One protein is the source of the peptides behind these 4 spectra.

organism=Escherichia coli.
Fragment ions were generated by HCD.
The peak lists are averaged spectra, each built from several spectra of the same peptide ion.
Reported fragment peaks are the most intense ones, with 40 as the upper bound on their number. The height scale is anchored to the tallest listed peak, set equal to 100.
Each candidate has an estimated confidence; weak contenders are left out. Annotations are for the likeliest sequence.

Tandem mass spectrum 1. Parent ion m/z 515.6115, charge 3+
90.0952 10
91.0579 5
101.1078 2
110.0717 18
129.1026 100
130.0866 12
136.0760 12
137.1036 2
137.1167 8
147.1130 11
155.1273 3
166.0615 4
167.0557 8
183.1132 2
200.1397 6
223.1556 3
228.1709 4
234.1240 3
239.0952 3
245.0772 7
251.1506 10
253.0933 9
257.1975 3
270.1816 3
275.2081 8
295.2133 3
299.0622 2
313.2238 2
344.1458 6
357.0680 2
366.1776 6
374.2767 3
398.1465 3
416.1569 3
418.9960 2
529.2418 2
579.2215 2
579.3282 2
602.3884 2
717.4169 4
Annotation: 147.1130 (y1 +K), 275.2081 (y2 +K), 374.2767 (y3 +V), 602.3884 (y5 +EV), 717.4169 (y6 +D), 251.1506 (b2 +LH), 366.1776 (b3 +D), 529.2418 (b4 +Y), 129.1026 (y1-18), 130.0866 (y1-17), 257.1975 (y2-18), 223.1556 (a2), 344.1458 (internal DEV), 416.1569 (internal HDY), 579.2215 (internal HDYY), 101.1078 (K immonium), 110.0717 (H immonium), 136.0760 (Y immonium)
Best hit: LHDYYK[Label:13C(6)15N(2)]DEVVKK 0.99

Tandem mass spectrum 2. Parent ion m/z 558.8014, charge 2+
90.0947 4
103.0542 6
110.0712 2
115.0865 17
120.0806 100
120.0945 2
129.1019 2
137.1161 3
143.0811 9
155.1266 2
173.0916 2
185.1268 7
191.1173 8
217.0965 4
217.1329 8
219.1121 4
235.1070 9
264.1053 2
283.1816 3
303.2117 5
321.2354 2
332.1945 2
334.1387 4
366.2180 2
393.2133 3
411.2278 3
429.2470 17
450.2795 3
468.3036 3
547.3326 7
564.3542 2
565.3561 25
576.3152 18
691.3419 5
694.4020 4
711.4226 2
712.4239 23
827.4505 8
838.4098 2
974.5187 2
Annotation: 155.1266 (y1 +K[Label:13C(6)15N(2)]), 321.2354 (y2 +R[Label:13C(6)15N(4)]), 468.3036 (y3 +F), 565.3561 (y4 +P), 283.1816 (y4^2+), 712.4239 (y5 +F), 827.4505 (y6 +D), 974.5187 (y7 +F), 143.0811 (b2 +AA), 137.1161 (y1-18), 115.0865 (a2), 191.1173 (internal AF-28), 219.1121 (internal AF), 334.1387 (internal AFD), 120.0806 (F immonium)
Best hit: AAFDFPFR[Label:13C(6)15N(4)]K[Label:13C(6)15N(2)] 0.99

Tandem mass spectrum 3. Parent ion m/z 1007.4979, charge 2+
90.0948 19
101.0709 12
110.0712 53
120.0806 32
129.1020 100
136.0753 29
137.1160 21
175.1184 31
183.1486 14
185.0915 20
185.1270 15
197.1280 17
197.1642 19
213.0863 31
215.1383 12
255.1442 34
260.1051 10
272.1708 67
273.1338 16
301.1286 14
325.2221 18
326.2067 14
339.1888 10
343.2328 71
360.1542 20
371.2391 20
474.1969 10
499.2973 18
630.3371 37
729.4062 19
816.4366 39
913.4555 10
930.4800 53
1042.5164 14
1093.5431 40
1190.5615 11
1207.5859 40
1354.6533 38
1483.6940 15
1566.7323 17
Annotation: 175.1184 (y1 +R), 272.1708 (y2 +P), 371.2391 (y3 +V), 499.2973 (y4 +Q), 630.3371 (y5 +M), 729.4062 (y6 +V), 816.4366 (y7 +S), 930.4800 (y8 +N), 1093.5431 (y9 +Y), 1207.5859 (y10 +N), 1354.6533 (y11 +F), 1483.6940 (y12 +E), 255.1442 (y2-17), 913.4555 (y8-17), 1190.5615 (y10-17), 197.1280 (internal VP), 260.1051 (internal MQ), 101.0709 (Q immonium), 120.0806 (F immonium), 136.0753 (Y immonium)
Best hit: KLMT[Carbamidomethyl]EFNYNSVMQVPR 0.99

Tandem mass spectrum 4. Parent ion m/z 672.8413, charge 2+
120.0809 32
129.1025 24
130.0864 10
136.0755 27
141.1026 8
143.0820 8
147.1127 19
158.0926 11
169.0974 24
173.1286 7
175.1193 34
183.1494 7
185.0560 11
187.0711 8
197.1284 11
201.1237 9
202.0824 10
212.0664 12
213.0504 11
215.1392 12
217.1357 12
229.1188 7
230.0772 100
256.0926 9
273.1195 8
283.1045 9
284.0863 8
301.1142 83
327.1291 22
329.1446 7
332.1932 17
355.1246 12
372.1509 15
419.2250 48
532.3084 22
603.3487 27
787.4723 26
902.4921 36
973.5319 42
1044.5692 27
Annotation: 147.1127 (y1 +K), 332.1932 (y3 +GQ), 419.2250 (y4 +S), 532.3084 (y5 +I), 603.3487 (y6 +A), 787.4723 (y8 +LA), 902.4921 (y9 +D), 973.5319 (y10 +A), 1044.5692 (y11 +A), 230.0772 (b2 +DN), 301.1142 (b3 +A), 372.1509 (b4 +A), 129.1025 (y1-18), 130.0864 (y1-17), 212.0664 (b2-18), 213.0504 (b2-17), 283.1045 (b3-18), 284.0863 (b3-17), 355.1246 (b4-17), 202.0824 (a2), 273.1195 (a3), 143.0820 (internal AA), 173.1286 (internal IS-28), 187.0711 (internal AD), 201.1237 (internal IS), 229.1188 (internal DL), 329.1446 (internal AAAD)
Best hit: DNAAADLAAISGQK 0.99

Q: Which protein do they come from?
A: Large ribosomal subunit protein uL5 (rplE, P62399).

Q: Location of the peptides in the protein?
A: LHDYYKDEVVKK (4-15), KLMTEFNYNSVMQVPR (15-30), DNAAADLAAISGQK (51-64), AAFDFPFRK (171-179).

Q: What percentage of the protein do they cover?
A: The coverage comes to 50 of 179 residues, or 28%.